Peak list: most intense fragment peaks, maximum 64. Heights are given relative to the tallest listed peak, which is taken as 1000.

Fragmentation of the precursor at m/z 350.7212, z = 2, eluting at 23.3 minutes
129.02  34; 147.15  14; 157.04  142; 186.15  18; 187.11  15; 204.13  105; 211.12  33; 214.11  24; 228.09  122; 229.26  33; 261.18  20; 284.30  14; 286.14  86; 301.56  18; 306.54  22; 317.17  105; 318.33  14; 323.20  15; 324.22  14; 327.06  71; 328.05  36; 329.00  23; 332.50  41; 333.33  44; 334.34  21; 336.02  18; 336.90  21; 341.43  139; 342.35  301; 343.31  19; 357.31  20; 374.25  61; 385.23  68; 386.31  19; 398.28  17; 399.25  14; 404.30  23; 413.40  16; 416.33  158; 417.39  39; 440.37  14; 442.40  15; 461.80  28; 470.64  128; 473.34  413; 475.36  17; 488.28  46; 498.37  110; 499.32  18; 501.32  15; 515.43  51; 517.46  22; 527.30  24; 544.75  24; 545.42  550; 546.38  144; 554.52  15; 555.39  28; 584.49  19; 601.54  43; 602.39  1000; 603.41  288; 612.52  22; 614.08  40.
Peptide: VGAGVLGK (99%)
Modified residues: none | Chemical formula: C31H57N9O9 | Monoisotopic mass: 699.4279 Da | Cleavages seen: 5 of 7 | Protein match: Phosphonate ABC transporter, permease protein PhnE (phnE, A0AAE2JSZ0) | Specificity: one end was not made by the enzyme
Ion assignments:
473.34,y5
416.33,y4
157.04,b2
228.09,b3
317.17,y3
204.13,y2
417.39,y4 iso1
527.30,y6-NH3

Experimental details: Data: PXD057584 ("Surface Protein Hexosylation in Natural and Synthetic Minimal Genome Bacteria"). Organisms in this study: Mycoplasmoides genitalium G37 and Mycoplasma mycoides subsp. capri str. GM12. Sample details: strain: JCVI-Syn3A; material: membrane-enriched cell fraction; genotype: synthetic minimal genome; medium: SP4 medium with 3 mg/mL maltose; time: stationary phase; extract: trypsin/Lys-C digest, C18 cleanup. Enzymatic digestion was performed using trypsin. Source instrument: LTQ Orbitrap Velos Pro. Expect fragment mass errors of up to 0.5 m/z.